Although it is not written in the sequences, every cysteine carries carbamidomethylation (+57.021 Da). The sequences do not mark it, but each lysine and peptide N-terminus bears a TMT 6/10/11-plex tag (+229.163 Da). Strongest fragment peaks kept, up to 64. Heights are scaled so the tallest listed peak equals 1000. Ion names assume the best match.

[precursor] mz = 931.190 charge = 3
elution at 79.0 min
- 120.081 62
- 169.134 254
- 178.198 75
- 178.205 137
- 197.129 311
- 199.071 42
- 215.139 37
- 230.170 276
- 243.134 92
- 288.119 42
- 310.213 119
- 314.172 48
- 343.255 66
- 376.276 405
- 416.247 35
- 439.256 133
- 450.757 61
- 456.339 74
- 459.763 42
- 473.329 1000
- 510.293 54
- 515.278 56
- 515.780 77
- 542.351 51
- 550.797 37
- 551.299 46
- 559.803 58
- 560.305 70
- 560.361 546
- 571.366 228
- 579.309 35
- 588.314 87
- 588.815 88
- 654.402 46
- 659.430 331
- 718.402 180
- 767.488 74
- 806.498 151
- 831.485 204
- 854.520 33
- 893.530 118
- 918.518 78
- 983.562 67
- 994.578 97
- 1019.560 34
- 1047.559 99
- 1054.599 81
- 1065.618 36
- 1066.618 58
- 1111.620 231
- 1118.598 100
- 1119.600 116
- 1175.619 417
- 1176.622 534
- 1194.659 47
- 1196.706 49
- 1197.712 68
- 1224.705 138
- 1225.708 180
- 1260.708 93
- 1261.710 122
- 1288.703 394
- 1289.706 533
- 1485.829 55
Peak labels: y2 = 473.329, y3 = 560.361, b9 M+1 = 1176.622, b10 M+1 = 1289.706, b9 = 1175.619, y1 = 376.276, b10 = 1288.703, y4 = 659.430, int PV = 197.129, tag ion = 230.170, int PV-CO = 169.134, b9-CH4SO = 1111.620, b3 = 571.366, b5 = 831.485, b4 = 718.402, b10-CH4SO M+1 = 1225.708, y5 = 806.498, b10-CH4SO = 1224.705, int PVIE = 439.256, a10 M+1 = 1261.710, int LPV = 310.213, y6 = 893.530, b8 M+1 = 1119.600, b8 = 1118.598, b7 = 1047.559, y7 = 994.578, a10 = 1260.708, int IE = 243.134, b8-CH4SO = 1054.599, b6 = 918.518, b2 = 456.339, b5-CH4SO = 767.488, b7-CH4SO = 983.562, b1 = 343.255, F immonium = 120.081, int PVIEA = 510.293, y3-H2O = 542.351, int IEA = 314.172, y9 = 1194.659, b4-CH4SO = 654.402, int SEA = 288.119, int IE-CO = 215.139, y8 = 1065.618, a7 = 1019.560, b6-CH4SO = 854.520
Likeliest peptide: LIDM[Oxidation]LSEAGLPVIEATSFVSPK, probability 99%
Mods: oxidation on M4
Chemical formula: C121[13C]8H213N25[15N]2O38S
Calculated mass: 2790.5495 Da
Intensity explained: 88%
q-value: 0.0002
Precursor neutral mass: 2790.548 Da
Order not fixed by the main ion series: P11-I13

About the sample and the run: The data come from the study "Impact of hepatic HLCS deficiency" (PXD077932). The sample is from Mus musculus. Experimental condition: run type: fraction series; material: liver; genotype: Hlcs floxed; time: 24 h fasted; tmt mix: eGFP-injected control and iCre-injected Hlcs liver knockout; fraction: 12. Protein digestion was performed with trypsin. Fragmentation by HCD; spectra measured on Orbitrap Fusion Lumos.